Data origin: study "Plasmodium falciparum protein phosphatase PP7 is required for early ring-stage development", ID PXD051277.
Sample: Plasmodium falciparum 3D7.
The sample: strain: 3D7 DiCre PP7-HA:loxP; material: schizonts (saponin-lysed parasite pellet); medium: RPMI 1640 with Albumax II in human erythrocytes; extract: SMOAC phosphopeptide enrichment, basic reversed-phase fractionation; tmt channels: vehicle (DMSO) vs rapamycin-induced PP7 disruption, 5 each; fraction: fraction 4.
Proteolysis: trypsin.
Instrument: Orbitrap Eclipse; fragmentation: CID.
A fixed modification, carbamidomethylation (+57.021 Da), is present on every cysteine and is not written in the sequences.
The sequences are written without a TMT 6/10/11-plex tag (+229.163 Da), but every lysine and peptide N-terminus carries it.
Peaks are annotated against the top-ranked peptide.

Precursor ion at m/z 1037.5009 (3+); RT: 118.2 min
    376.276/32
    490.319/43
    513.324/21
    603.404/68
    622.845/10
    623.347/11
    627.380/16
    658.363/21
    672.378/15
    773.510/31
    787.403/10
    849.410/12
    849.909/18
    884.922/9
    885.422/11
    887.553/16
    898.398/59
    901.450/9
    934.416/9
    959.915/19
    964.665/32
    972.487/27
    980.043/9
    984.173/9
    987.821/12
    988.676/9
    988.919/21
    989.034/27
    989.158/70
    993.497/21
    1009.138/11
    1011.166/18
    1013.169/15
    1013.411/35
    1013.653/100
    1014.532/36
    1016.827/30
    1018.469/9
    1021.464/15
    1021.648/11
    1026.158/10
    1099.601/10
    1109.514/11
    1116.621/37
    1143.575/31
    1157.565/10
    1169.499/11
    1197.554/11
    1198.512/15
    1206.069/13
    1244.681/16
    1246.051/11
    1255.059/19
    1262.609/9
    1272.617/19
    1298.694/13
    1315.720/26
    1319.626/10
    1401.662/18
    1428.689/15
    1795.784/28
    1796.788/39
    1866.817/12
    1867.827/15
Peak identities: 376.276 (y1), 490.319 (y2), 603.404 (y3), 773.510 (y5), 887.553 (y6), 1116.621 (y8), 1244.681 (y9), 622.845 (y9(2+)), 1315.720 (y10), 658.363 (y10(2+)), 672.378 (b4), 787.403 (b5), 901.450 (b6), 1014.532 (b7), 1143.575 (b8), 1272.617 (b9), 1401.662 (b10), 1795.784 (b13), 1866.817 (b14), 1099.601 (y8-NH3), 1298.694 (y10-NH3), 623.347 (y9(2+) 13C), 1796.788 (b13 13C), 1867.827 (b14 13C)
Sequence: DLDVDNIEEES(+79.97)NIAQDNNGILNK
Probability: 0.99
Modifications: phosphorylation on S11; Elemental formula: C121[13C]8H211N32[15N]2O52P; Backbone bonds with an ion: 15 of 22; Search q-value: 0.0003; Source protein: AP2 domain transcription factor, putative (PF3D7_0613800, C6KSY0); Order not fixed by the main ion series: D1-V4, S11-I13, D16-N17, G19-I20